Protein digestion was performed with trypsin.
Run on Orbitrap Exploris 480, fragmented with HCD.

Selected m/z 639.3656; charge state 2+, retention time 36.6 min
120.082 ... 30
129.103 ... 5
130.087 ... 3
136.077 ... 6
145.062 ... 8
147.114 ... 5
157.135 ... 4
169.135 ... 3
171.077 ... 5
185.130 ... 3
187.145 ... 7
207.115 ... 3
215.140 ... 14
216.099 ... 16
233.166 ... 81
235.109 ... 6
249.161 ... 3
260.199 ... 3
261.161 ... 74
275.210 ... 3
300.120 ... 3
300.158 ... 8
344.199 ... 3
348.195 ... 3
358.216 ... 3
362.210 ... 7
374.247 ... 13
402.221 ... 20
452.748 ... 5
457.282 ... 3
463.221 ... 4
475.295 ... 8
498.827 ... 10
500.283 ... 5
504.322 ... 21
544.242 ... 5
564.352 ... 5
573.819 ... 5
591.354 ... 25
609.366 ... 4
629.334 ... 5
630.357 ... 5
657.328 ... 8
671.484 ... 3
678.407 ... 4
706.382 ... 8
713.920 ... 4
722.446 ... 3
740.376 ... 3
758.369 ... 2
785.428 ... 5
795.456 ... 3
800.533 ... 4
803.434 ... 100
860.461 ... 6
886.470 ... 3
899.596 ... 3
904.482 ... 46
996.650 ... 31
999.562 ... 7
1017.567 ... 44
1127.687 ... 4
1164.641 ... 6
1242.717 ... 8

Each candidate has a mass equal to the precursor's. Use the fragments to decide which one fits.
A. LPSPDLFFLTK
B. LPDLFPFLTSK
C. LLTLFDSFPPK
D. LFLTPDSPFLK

Answer: D
Ion matches (b and y): 2 for A, 2 for B, 2 for C and 14 for D.

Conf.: 99%
Peak identities: y7 = 803.43 | a2 = 233.17 | b2 = 261.16 | y8 = 904.48 | y9 = 1017.57 | F immonium = 120.08 | y5 = 591.35 | y4 = 504.32 | y7(2+) = 402.22 | internal-LT = 215.14 | b3 = 374.25 | internal-PDSPFL = 657.33 | b4 = 475.30 | y6 = 706.38 | internal-FLT = 362.21 | y9-18 = 999.56 | internal-LT-28 = 187.15 | y10 = 1164.64 | y1-18 = 129.10 | y9-18(2+) = 500.28 | y1 = 147.11 | y8(2+) = 452.75 | internal-PDSPF = 544.24 | y10-18(2+) = 573.82 | y7-18 = 785.43 | p-18(2+) = 630.36 | internal-FLT-18 = 344.20 | y2 = 260.20 | y1-17 = 130.09 | internal-PFL = 358.22 | b4-18 = 457.28 | y8-18 = 886.47 | internal-PDS = 300.12
Likely interfering peptide: SGALYALDMPVEGLIIKK (3+), giving b2 = 145.06 | b3 = 216.10 | y2 = 275.21 | y6 = 671.48 | y7 = 800.53 | y8 = 899.60 | y9 = 996.65 | y10 = 1127.69 | y11 = 1242.72